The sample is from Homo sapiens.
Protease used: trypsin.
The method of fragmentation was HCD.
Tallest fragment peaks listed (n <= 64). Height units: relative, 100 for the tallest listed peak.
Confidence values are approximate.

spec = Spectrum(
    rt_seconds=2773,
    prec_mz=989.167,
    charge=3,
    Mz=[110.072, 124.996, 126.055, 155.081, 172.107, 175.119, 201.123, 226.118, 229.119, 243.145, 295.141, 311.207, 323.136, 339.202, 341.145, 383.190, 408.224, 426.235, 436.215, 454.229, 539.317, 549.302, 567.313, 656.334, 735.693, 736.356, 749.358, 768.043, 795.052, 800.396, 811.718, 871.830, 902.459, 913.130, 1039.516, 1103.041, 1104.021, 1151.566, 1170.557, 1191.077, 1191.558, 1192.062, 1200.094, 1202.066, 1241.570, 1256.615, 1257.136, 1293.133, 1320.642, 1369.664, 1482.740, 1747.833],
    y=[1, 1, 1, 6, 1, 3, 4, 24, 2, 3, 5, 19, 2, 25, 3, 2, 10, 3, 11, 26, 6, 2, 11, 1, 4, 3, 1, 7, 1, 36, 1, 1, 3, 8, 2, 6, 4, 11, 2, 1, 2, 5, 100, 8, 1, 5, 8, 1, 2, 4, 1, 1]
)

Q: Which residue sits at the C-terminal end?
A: That is arginine (R).

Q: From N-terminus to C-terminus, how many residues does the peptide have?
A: 28 amino acid residues.

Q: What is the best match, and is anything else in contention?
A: DLPGAIPPPMSAAHQLQAMHAQSAELQR [99%]

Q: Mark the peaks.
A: 1200.094: y22²⁺ | 454.229: b5 | 339.202: int LPGA | 226.118: int PGA | 436.215: b5-H2O | 1151.566: y21²⁺ | 567.313: b6 | 913.130: y26³⁺ | 1202.066: b24-H2O²⁺ | 155.081: int PG | 1103.041: y20²⁺ | 539.317: a6 | 1256.615: y23²⁺ | 201.123: a2 | 1369.664: y12 | 902.459: y8 | 426.235: a5 | 175.119: y1 | 229.119: b2 | 1039.516: y9 | 383.190: b4 | 549.302: b6-H2O | 1191.558: y22-NH3²⁺ | 1320.642: y25²⁺ | 1170.557: y10 | 1191.077: y22-H2O²⁺ | 1482.740: y13 | 1747.833: y15 | 110.072: imm. H